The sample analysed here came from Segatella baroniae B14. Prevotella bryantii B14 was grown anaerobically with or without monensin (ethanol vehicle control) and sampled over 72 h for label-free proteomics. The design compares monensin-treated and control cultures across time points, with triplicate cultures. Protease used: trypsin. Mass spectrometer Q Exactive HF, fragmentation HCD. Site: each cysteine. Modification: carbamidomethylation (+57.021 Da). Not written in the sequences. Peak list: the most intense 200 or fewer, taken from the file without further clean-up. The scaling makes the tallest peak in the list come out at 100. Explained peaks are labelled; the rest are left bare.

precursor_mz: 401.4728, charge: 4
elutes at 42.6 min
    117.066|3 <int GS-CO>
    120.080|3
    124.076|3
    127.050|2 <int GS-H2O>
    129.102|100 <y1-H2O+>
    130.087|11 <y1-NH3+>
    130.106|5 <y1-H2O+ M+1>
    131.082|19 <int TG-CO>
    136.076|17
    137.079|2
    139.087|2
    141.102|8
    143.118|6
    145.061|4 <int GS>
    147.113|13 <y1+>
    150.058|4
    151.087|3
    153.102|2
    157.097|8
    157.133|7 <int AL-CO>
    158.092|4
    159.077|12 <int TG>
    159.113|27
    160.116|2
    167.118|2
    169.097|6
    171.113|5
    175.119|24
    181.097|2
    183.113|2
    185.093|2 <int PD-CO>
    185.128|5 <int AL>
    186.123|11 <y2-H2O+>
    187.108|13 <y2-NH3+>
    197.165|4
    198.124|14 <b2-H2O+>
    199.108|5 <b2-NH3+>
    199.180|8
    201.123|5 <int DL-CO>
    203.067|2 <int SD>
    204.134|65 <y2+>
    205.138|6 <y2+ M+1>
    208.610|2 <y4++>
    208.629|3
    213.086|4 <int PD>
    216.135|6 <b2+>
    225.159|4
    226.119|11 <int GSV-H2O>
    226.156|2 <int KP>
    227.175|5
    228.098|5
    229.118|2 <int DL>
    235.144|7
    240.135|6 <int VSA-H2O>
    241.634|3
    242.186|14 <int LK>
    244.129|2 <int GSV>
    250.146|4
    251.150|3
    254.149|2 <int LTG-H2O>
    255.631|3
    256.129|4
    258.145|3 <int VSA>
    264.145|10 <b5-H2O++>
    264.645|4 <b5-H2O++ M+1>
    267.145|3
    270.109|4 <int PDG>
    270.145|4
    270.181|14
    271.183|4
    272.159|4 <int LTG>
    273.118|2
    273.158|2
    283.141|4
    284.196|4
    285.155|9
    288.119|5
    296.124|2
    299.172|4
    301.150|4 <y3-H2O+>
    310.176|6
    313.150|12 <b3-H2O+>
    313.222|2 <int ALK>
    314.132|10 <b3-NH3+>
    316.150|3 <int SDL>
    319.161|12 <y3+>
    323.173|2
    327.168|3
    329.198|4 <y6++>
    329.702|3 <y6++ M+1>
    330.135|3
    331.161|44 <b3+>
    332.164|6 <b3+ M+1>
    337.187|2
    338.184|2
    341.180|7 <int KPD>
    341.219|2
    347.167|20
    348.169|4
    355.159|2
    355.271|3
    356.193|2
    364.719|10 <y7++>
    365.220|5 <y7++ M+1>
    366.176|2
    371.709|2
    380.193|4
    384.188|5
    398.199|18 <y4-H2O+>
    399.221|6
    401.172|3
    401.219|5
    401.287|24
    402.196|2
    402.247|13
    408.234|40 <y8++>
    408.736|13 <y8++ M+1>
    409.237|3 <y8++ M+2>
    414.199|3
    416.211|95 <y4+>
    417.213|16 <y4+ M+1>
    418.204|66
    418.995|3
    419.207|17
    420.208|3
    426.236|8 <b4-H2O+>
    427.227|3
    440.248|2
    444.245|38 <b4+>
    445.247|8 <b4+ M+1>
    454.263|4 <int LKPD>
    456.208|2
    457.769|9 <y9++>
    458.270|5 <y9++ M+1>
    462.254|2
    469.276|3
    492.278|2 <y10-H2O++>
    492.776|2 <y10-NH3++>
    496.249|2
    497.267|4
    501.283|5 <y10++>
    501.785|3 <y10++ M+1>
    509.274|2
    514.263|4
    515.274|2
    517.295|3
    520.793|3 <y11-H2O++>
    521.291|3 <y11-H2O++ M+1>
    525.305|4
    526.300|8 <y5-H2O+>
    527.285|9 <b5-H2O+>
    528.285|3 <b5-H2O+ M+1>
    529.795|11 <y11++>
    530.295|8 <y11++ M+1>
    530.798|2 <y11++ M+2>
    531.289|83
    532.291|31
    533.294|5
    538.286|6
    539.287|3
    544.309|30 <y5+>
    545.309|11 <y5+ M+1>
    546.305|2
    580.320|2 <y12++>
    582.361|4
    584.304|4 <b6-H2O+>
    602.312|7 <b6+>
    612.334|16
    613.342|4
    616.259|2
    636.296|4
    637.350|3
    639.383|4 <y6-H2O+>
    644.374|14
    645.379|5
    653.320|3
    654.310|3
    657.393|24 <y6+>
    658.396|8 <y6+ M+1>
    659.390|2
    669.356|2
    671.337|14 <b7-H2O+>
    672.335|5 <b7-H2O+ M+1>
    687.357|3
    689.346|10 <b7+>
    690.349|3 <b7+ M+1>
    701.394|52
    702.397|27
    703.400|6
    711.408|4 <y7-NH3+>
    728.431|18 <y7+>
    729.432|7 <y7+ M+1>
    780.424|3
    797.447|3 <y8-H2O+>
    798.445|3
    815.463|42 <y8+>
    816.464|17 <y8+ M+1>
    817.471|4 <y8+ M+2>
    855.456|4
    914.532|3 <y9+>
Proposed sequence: KSDLTGSVSALKPDGK, 99%
Theoretical neutral mass: 1601.8625 Da
Precursor mass error: -0.2 ppm
Explained intensity: 58%
Backbone bonds with an ion: 14 of 15
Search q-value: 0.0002
Protein's organism: Segatella baroniae
Neutral mass: 1601.862 Da
Order not shown by the fragments: K1-S2
Likely co-fragmented peptide: VGILAGDR [z=2] - b2+ (157.097), y1+ (175.119), b3+ (270.181), y3+ (347.167), y4+ (418.204), y5+ (531.289), y6+ (644.374), y7+ (701.394)